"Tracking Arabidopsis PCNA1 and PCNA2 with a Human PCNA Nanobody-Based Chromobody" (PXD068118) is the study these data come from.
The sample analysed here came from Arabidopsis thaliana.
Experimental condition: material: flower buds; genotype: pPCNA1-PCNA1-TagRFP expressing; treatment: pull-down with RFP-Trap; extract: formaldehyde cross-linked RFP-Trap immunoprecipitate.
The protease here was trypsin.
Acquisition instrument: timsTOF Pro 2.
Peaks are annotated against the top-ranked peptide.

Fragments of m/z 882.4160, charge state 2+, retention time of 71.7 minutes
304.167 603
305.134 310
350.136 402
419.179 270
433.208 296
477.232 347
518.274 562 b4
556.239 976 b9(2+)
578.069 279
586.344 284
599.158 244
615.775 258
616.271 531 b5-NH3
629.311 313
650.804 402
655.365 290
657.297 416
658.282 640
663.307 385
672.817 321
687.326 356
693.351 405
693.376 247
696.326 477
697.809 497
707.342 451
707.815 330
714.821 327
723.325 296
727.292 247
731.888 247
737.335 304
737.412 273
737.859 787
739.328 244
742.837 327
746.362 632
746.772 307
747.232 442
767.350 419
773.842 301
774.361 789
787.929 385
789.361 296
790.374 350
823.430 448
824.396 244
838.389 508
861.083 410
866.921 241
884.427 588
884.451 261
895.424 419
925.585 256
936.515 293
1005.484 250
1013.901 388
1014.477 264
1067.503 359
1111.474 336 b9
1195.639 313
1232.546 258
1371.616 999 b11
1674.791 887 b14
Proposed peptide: FNKQDFESDFIFGVA
Posterior probability: 0.30
Observed mass: 1762.817 Da